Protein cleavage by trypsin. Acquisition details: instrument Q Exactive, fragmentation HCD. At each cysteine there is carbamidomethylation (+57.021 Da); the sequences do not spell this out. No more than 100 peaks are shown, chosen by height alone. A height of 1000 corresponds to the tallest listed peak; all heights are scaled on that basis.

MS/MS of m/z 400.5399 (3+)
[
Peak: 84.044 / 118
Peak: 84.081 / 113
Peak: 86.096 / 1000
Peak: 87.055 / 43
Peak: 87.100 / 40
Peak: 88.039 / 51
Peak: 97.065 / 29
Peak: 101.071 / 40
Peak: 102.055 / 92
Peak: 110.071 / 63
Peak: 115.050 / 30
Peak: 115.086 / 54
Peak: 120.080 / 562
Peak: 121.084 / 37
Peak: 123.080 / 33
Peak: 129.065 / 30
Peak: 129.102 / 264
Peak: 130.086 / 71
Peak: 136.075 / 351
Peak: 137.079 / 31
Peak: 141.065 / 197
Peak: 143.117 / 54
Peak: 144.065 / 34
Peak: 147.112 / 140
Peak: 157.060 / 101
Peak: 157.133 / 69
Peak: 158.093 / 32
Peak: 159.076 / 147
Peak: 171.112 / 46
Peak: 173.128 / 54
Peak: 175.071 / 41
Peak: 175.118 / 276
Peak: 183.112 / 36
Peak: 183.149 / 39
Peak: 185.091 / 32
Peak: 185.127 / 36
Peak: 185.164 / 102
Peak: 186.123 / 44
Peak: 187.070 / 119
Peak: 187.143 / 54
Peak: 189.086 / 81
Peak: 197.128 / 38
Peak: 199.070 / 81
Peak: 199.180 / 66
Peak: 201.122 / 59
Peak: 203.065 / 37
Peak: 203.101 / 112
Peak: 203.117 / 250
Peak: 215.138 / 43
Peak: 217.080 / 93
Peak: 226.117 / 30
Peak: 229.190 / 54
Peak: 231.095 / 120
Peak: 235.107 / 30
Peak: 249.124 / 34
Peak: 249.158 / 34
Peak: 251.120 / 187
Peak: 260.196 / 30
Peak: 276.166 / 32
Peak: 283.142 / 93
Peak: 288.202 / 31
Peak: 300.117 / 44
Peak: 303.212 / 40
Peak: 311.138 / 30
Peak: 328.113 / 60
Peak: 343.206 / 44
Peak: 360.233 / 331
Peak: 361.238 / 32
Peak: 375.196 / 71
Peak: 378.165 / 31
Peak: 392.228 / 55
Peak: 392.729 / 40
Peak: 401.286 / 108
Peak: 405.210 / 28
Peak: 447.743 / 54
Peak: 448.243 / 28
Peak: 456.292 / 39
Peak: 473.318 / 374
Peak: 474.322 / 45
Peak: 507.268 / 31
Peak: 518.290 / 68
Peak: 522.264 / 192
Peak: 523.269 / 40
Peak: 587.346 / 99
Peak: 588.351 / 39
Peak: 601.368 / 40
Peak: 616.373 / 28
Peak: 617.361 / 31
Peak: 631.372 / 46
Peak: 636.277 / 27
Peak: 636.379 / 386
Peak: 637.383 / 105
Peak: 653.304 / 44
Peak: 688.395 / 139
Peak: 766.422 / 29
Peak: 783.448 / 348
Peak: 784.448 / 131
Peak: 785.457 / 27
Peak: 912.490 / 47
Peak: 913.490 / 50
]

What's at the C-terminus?
Arginine [R].

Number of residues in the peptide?
Length: 10 residues.

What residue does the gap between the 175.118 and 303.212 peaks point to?
Difference 128.094, in line with lysine (K) (residue mass 128.095).

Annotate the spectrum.
175.118  y1
303.212  y2
360.233  y3
473.318  y4
636.379  y5
783.448  y6
392.228  y6 2+
912.490  y7
507.268  y8 2+
187.070  b2
158.093  y1-NH3
343.206  y3-NH3
456.292  y4-NH3
766.422  y6-NH3
447.743  y7-H2O 2+
88.039  a1
159.076  a2
143.117  internal-LG-CO
171.112  internal-LG
186.123  internal-GK
203.101  internal-TE-CO
231.095  internal-TE
283.142  internal-FY-CO
311.138  internal-FY
378.165  internal-TEF
84.044  Imm-E-H2O
84.081  Imm-K-NH3
86.096  Imm-L/I
102.055  Imm-E
120.080  Imm-F
136.075  Imm-Y
87.100  Imm-L/I iso1
121.084  Imm-F iso1
137.079  Imm-Y iso1
361.238  y3 iso1
392.729  y6 2+ iso1
448.243  y7-H2O 2+ iso1
474.322  y4 iso1
637.383  y5 iso1
784.448  y6 iso1
785.457  y6 iso2
913.490  y7 iso1

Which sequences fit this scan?
  DATEFYLGKR (secure)